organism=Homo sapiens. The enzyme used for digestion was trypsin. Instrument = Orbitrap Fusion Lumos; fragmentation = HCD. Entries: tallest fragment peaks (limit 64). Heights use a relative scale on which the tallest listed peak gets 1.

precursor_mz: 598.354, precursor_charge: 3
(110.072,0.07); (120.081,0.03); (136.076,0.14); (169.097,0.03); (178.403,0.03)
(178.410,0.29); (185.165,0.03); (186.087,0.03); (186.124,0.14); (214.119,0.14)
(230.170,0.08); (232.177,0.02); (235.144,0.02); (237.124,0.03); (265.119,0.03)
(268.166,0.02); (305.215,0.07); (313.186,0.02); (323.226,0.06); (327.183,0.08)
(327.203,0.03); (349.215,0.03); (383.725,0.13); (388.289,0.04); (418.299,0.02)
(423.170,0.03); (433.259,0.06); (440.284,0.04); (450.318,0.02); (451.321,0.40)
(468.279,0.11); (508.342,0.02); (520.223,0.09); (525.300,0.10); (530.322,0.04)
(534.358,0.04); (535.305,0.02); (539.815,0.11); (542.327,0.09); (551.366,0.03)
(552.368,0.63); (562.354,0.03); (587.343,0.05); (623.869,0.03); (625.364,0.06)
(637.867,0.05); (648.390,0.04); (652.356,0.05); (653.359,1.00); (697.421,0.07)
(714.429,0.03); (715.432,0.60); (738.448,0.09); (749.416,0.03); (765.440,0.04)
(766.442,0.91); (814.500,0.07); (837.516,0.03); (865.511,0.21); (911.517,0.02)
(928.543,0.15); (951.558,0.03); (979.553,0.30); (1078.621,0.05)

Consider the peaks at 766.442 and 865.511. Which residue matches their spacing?
The spacing of 99.069 matches valine (V), whose residue mass is 99.068.

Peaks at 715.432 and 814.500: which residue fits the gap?
Measured gap 99.068 versus residue mass 99.068: a match to valine (V).

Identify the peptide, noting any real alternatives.
[TMTpro]-YGQLVNVYTK[TMTpro], probability 99%

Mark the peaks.
136.076 (Imm-Y); 186.087 (internal GQ); 186.124 (internal VN-CO); 214.119 (internal VN); 237.124 (internal YT-CO); 265.119 (internal YT); 305.215 (cleaved tag); 313.186 (internal VNV); 327.203 (internal LVN); 349.215 (y3-H2O++); 440.284 (a1); 451.321 (y1); 468.279 (b1); 525.300 (b2); 534.358 (y2-H2O); 552.368 (y2); 625.364 (a3); 653.359 (b3); 697.421 (y3-H2O); 715.432 (y3); 738.448 (a4); 749.416 (b4-NH3); 766.442 (b4); 814.500 (y4); 837.516 (a5); 865.511 (b5); 911.517 (y5-NH3); 928.543 (y5); 951.558 (a6); 979.553 (b6); 1078.621 (b7)

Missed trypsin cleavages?
None present.